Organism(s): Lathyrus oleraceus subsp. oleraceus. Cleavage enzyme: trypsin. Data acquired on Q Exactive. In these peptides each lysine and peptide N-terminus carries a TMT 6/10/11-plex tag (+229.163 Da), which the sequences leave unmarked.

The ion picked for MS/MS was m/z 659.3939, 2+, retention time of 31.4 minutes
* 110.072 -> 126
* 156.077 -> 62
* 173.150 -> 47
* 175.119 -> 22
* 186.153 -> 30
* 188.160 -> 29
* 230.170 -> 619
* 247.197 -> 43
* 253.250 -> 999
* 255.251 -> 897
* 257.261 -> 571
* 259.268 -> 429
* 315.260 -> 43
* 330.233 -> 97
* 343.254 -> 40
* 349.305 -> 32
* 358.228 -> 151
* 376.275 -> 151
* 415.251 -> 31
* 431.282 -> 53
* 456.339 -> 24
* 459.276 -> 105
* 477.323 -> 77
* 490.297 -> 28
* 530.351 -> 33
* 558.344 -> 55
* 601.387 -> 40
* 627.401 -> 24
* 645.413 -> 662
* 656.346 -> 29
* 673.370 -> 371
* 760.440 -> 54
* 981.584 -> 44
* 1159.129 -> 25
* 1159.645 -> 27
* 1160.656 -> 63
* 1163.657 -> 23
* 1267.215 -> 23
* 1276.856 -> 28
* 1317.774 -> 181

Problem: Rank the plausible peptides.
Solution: QTVDPATK
Confidence: 0.99

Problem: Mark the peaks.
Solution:
y1 +K 376.275
y2 +T 477.323
y4 +PA 645.413
y5 +D 760.440
b1 +Q 358.228
b2 +T 459.276
b3 +V 558.344
b4 +D 673.370
y4-H2O 627.401
b4-NH3 656.346
a1 330.233
a2 431.282
a3 530.351
precursor 1317.774
cleaved tag 230.170

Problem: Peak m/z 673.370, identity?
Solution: At m/z 673.370 the ion is b4, which denotes the first 4 residues (QTVD), charge 1+.

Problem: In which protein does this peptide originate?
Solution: Uncharacterized protein (KIW84_064528, A0A9D4WAG0, Pisum sativum), residues 51 to 58 (not unique: other genes encoding it, 1).

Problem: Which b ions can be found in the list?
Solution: b1, b2, b3 and b4.